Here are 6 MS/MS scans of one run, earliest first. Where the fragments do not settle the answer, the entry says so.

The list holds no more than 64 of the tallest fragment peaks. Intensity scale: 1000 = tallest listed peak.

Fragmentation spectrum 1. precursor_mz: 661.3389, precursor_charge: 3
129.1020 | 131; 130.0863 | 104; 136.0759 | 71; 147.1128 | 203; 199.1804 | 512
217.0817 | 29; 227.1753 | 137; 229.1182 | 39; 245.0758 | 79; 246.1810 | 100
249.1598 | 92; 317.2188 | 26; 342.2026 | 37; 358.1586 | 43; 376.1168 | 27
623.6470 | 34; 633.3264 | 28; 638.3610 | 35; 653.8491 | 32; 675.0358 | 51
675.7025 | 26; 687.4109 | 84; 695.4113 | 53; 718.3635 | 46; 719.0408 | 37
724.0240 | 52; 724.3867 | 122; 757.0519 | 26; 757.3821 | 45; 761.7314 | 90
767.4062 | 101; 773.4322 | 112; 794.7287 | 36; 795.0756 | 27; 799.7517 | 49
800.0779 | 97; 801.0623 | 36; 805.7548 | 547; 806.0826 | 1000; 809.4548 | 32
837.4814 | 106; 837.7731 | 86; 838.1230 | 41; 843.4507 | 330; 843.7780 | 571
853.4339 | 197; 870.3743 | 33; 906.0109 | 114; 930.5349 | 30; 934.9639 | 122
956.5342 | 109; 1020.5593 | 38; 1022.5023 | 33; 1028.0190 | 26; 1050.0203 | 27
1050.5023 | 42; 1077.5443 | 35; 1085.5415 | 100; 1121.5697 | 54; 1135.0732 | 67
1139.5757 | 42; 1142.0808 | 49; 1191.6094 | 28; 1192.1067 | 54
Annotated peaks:
| m/z | ion |
|---|---|
| 147.1128 | y1 |
| 1022.5023 | y8 |
| 1121.5697 | y9 |
| 653.8491 | y11^2+ |
| 718.3635 | y12^2+ |
| 853.4339 | y15^2+ |
| 934.9639 | y16^2+ |
| 623.6470 | y16^3+ |
| 129.1020 | y1-H2O |
| 130.0863 | y1-NH3 |
| 843.4507 | b8-H2O |
| 249.1598 | a2 |
| 136.0759 | Imm-Y |
Sequences that fit: {"IYGNVEGKVTSDRC(pam)ELK": "35%"}

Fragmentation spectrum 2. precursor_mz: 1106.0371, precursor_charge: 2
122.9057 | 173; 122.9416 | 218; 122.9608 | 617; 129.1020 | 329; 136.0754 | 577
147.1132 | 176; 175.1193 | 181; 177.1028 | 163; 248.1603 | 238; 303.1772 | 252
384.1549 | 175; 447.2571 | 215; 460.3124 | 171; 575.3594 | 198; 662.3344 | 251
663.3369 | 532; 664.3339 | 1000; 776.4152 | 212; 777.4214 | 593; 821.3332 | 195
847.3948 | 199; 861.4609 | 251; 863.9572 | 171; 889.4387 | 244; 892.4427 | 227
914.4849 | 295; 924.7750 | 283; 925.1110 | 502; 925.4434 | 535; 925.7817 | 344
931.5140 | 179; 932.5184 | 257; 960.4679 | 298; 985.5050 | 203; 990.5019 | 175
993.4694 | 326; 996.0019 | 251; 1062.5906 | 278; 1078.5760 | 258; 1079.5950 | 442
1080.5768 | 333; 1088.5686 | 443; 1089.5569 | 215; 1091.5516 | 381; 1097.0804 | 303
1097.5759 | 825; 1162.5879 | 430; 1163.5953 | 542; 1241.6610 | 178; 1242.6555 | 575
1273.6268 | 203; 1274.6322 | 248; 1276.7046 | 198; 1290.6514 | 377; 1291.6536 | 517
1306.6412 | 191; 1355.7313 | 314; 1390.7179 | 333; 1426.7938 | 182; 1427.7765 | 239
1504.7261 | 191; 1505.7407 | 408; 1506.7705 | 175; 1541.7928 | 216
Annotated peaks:
| m/z | ion |
|---|---|
| 147.1132 | y1 |
| 248.1603 | y2 |
| 460.3124 | y4 |
| 861.4609 | y8 |
| 990.5019 | y9 |
| 1091.5516 | y10 |
| 1162.5879 | y11 |
| 1290.6514 | y12 |
| 1504.7261 | y14 |
| 821.3332 | b8 |
| 129.1020 | y1-H2O |
| 1273.6268 | y12-NH3 |
| 177.1028 | a2 |
| 1163.5953 | y11 isotope |
| 1274.6322 | y12-NH3 isotope |
| 1291.6536 | y12 isotope |
| 1505.7407 | y14 isotope |
Sequences that fit: {"GFADDSLDVQATENTGELVTK isolated at M+1": "85%"}
Elemental formula: C93H148N24O38

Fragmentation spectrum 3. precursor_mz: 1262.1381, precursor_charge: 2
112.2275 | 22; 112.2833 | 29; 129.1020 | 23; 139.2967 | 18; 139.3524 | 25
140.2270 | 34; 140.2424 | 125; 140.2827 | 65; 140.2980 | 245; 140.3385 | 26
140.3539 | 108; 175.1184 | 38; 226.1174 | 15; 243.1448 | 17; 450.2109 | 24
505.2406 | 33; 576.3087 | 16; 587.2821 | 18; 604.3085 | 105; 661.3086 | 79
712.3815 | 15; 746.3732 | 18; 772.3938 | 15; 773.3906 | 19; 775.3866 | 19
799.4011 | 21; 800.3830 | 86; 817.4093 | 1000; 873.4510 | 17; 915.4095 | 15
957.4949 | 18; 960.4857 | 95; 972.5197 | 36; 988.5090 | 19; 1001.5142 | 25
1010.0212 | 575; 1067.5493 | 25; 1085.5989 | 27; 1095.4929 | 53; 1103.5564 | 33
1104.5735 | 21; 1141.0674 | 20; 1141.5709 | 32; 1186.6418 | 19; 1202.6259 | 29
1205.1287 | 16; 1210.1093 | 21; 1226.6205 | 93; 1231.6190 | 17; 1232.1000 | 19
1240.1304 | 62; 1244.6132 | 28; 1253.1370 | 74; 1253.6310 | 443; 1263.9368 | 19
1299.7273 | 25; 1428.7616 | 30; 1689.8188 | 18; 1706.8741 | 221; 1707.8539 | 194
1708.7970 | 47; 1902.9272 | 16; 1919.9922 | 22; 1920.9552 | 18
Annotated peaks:
| m/z | ion |
|---|---|
| 175.1184 | y1 |
| 450.2109 | y3 |
| 817.4093 | y6 |
| 1095.4929 | y8 |
| 1919.9922 | y16 |
| 960.4857 | y16^2+ |
| 1010.0212 | y17^2+ |
| 1067.5493 | y18^2+ |
| 1141.0674 | y19^2+ |
| 1205.1287 | y20^2+ |
| 243.1448 | b2 |
| 505.2406 | b4 |
| 604.3085 | b5 |
| 772.3938 | b7 |
| 873.4510 | b8 |
| 972.5197 | b9 |
| 1085.5989 | b10 |
| 1186.6418 | b11 |
| 1299.7273 | b12 |
| 1428.7616 | b13 |
| 1706.8741 | b15 |
| 799.4011 | y6-H2O |
| 800.3830 | y6-NH3 |
| 915.4095 | y7-NH3 |
| 1902.9272 | y16-NH3 |
| 1001.5142 | y17-NH3^2+ |
| 226.1174 | b2-NH3 |
| 587.2821 | b5-NH3 |
| 1689.8188 | b15-NH3 |
| 1253.1370 | precursor-H2O^2+ |
| 1253.6310 | precursor-NH3^2+ |
| 1141.5709 | y19^2+ isotope |
Sequences that fit: {"NKFDVPATVLTIEYDPNRTC(pam)R": "75%"}

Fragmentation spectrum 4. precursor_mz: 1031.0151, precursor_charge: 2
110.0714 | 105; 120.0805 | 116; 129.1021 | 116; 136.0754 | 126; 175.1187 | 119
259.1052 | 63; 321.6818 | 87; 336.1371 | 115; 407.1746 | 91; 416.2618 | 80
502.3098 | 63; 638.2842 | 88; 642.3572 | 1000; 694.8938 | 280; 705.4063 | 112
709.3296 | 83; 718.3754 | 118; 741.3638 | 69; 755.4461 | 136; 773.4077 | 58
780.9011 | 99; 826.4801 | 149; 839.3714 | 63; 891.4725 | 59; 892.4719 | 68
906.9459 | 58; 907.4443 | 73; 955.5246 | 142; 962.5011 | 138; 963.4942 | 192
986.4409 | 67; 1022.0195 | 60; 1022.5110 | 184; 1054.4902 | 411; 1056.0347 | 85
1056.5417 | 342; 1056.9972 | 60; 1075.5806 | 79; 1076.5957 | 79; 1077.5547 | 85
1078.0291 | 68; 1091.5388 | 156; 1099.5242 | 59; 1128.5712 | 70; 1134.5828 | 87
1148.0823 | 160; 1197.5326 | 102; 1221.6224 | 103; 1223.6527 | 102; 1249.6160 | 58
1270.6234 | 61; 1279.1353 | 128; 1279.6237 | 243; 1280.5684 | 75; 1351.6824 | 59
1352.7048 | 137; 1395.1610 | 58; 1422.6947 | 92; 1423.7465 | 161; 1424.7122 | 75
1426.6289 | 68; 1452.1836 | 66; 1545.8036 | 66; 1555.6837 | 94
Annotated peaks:
| m/z | ion |
|---|---|
| 175.1187 | y1 |
| 705.4063 | y7 |
| 891.4725 | y9 |
| 962.5011 | y10 |
| 1075.5806 | y11 |
| 1351.6824 | y13 |
| 259.1052 | b3 |
| 638.2842 | b6 |
| 709.3296 | b7 |
| 892.4719 | y17-H2O^2+ |
| 1022.0195 | precursor-NH3^2+ |
| 110.0714 | Imm-H |
| 120.0805 | Imm-F |
Sequences that fit: {"SNGIEHAEFLAADAGAIFAR isolated at M+1": "90%"}
Elemental formula: C91H138N26O29

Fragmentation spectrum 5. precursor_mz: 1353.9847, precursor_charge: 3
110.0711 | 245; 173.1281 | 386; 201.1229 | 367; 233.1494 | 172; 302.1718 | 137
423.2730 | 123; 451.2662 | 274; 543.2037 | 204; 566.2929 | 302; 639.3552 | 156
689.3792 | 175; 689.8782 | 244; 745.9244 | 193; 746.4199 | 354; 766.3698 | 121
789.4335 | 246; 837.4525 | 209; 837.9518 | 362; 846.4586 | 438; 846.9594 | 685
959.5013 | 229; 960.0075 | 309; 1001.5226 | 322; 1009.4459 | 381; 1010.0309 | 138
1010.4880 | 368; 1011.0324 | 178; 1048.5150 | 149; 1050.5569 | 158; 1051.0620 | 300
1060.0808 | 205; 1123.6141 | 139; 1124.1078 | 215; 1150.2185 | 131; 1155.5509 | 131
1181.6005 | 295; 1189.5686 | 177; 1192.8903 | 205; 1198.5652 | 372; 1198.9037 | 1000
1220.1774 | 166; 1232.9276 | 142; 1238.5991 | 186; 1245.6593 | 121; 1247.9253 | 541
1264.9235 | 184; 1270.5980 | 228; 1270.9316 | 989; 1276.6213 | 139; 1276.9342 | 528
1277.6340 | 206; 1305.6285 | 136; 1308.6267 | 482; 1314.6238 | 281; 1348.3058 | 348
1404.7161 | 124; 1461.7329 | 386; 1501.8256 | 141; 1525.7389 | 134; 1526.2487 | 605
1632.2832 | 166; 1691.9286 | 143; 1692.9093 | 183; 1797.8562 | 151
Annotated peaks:
| m/z | ion |
|---|---|
| 233.1494 | y2 |
| 1009.4459 | y9 |
| 201.1229 | b2 |
| 451.2662 | b4 |
| 566.2929 | b5 |
| 766.3698 | b7 |
| 689.3792 | b12^2+ |
| 745.9244 | b13^2+ |
| 789.4335 | b14^2+ |
| 1691.9286 | b15 |
| 846.4586 | b15^2+ |
| 959.5013 | b17^2+ |
| 1010.0309 | b18^2+ |
| 1181.6005 | b21^2+ |
| 1245.6593 | b22^2+ |
| 1461.7329 | b26^2+ |
| 1526.2487 | b27^2+ |
| 1632.2832 | b29^2+ |
| 302.1718 | y3-H2O |
| 837.4525 | b15-H2O^2+ |
| 837.9518 | b15-NH3^2+ |
| 1001.5226 | b18-NH3^2+ |
| 1050.5569 | b19-H2O^2+ |
| 1051.0620 | b19-NH3^2+ |
| 173.1281 | a2 |
| 423.2730 | a4 |
| 1348.3058 | precursor-NH3^3+ |
| 543.2037 | PDSNE internal |
| 110.0711 | Imm-H |
| 689.8782 | b12^2+ isotope |
| 846.9594 | b15^2+ isotope |
| 960.0075 | b17^2+ isotope |
Sequences that fit: {"SILHDAELRIQTLSNPETVQ(deam)DKTDTDEPDSNEFSLT": "65%", "SILHDAELRIQTLSN(deam)PETVQDKTDTDEPDSNEFSLT": "15%"}

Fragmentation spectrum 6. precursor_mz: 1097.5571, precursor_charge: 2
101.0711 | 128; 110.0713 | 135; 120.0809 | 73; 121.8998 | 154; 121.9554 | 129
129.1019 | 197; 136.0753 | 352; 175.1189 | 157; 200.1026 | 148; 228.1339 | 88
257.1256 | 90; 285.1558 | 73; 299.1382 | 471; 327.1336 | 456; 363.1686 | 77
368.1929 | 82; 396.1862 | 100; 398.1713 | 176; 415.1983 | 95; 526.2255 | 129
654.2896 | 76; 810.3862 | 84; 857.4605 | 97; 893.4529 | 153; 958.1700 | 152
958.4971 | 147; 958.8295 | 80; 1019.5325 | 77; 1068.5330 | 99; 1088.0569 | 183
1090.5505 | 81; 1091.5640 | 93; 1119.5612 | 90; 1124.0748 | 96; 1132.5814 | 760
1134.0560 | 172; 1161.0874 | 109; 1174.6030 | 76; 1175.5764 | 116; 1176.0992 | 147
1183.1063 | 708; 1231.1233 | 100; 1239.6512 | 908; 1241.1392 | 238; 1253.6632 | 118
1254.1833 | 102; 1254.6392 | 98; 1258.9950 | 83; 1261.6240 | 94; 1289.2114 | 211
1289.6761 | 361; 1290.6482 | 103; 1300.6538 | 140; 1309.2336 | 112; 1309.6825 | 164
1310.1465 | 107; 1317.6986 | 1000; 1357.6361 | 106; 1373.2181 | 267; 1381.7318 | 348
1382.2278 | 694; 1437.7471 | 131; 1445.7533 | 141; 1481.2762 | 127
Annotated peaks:
| m/z | ion |
|---|---|
| 175.1189 | y1 |
| 893.4529 | y7 |
| 857.4605 | b7 |
| 1300.6538 | b11 |
| 1088.0569 | precursor-H2O^2+ |
| 101.0711 | Imm-Q |
| 120.0809 | Imm-F |
Sequences that fit: {"RDEFPLVIQSDMTLFPER isolated at M+1": "35%"}

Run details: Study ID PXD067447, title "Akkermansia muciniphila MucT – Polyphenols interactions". Organism of origin: Akkermansia muciniphila ATCC BAA-835. Sample details: strain: MucT (ATCC BAA-835); material: cells; medium: basal medium; treatment: vehicle control; time: 21 h. Proteins were cut into peptides with trypsin. MS2 spectra: HCD, acquired on Orbitrap Exploris 480.